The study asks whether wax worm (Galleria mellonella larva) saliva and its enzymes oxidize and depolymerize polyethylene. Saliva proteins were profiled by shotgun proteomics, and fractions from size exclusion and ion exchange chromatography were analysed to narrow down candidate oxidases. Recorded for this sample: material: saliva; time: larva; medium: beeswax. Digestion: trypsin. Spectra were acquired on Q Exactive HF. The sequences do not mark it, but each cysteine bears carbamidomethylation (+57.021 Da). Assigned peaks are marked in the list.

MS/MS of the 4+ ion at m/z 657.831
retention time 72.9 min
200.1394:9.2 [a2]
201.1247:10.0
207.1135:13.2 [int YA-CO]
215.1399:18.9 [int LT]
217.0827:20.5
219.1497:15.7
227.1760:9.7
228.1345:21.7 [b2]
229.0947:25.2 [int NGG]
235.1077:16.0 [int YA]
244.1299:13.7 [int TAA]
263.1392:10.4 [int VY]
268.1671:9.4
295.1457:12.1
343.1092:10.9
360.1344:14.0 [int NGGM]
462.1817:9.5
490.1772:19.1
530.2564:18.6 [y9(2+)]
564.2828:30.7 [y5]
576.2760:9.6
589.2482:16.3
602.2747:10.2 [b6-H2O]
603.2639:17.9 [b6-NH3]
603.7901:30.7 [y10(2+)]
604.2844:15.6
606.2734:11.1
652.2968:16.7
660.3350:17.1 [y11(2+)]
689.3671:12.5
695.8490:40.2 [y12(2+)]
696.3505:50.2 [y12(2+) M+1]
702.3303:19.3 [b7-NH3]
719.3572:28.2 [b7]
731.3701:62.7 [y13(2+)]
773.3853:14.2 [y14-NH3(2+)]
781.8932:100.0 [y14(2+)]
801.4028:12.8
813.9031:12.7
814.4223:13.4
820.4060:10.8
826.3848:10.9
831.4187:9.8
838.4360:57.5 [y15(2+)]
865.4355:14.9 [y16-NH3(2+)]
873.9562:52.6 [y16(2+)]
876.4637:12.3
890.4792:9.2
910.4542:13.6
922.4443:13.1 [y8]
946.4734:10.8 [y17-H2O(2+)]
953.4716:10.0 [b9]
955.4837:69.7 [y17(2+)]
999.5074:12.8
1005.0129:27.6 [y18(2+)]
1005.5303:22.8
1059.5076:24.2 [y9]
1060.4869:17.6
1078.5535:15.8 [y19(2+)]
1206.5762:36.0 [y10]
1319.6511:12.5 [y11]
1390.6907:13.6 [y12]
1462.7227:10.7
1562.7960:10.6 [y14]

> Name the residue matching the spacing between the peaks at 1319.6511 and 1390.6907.
The observed gap, 71.0396, agrees with the residue mass of alanine (A), 71.0371.

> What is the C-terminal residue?
Lysine, i.e. K.

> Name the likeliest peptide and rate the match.
INGGMFVYALTAAIFHRSDCSGIK (strong)

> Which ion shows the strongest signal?
The signal at m/z 781.8932 is annotated y14(2+): the last 14 residues (TAAIFHRSDCSGIK), charge 2+.

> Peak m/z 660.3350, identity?
For m/z 660.3350, the assignment is y11(2+): the last 11 residues (IFHRSDCSGIK), charge 2+.

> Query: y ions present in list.
y5, y8, y9, y10, y11, y12, y13, y14, y15, y16, y17, y18 and y19.

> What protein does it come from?
Basic juvenile hormone-suppressible protein 1 (LOC113509921, A0A6J1WF64), residues 142 to 165 (not unique: other genes encoding it, 1).